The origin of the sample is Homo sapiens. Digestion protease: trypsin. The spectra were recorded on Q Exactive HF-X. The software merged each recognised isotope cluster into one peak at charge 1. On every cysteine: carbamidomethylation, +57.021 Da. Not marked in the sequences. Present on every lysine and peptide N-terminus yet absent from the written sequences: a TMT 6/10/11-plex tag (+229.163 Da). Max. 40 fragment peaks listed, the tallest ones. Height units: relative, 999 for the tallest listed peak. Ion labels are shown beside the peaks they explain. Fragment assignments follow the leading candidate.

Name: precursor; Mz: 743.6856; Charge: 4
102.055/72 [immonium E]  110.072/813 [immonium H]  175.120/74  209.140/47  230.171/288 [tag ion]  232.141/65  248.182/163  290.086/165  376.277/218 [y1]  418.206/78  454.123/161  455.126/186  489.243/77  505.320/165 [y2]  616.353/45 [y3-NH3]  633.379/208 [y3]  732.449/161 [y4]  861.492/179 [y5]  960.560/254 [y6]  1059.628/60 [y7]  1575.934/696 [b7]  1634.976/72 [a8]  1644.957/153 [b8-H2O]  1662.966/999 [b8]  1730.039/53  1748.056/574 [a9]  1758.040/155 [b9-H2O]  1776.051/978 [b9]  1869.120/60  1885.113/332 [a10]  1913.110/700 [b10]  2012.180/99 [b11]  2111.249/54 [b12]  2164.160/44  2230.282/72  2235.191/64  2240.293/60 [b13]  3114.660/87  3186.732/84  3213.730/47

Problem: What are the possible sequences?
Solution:
1. KIKGCWDSIHVVEVQEK (high, 99%)

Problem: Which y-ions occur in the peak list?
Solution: y1, y2, y3, y4, y5, y6 and y7.